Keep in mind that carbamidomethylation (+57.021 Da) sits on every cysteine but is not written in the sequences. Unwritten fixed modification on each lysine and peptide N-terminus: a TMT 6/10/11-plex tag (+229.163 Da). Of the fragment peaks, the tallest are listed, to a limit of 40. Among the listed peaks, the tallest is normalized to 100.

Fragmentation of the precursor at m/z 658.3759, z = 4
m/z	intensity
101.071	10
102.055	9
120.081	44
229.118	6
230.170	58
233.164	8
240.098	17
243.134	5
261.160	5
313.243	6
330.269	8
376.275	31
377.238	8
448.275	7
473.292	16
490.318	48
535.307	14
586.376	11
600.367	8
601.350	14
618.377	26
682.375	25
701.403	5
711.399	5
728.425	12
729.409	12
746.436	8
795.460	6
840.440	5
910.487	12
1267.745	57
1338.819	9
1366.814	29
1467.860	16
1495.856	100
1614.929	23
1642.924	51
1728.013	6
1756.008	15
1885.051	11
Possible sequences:
* FASFIDKVQ(deam)FLEQQNK (98%)
PTMs: deamidation on Q9 | Share of listed intensity explained: 95% | Bonds covered: 15 of 15 | Taxon: Homo sapiens
Matched peaks:
101.071	10	imm Q
102.055	9	imm E
120.081	44	imm F
229.118	6	internal ID
230.170	58	tag ion
233.164	8	internal FI-CO
240.098	17	unassigned
243.134	5	internal LE
261.160	5	internal FI
313.243	6	unassigned
330.269	8	unassigned
376.275	31	y1
377.238	8	b1
448.275	7	b2
473.292	16	y2-NH3
490.318	48	y2
535.307	14	b3
586.376	11	internal IDK
600.367	8	y3-H2O
601.350	14	y3-NH3
618.377	26	y3
682.375	25	b4
701.403	5	internal DKVQ(deam)
711.399	5	unassigned
728.425	12	y4-H2O
729.409	12	y4-NH3
746.436	8	y4
795.460	6	b5
840.440	5	unassigned
910.487	12	b6
1267.745	57	b7
1338.819	9	a8
1366.814	29	b8
1467.860	16	a9
1495.856	100	b9
1614.929	23	a10
1642.924	51	b10
1728.013	6	a11
1756.008	15	b11
1885.051	11	b12

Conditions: Source species: Homo sapiens. Recorded for this sample: material: esophageal biopsy; multiplexed: Barrett's esophagus, paired adjacent normal and non-Barrett's control biopsies. Peptides were produced with trypsin as the protease. Instrument of acquisition: Q Exactive HF-X. Fragment m/z values are singly charged equivalents where a charge could be assigned, and as recorded otherwise.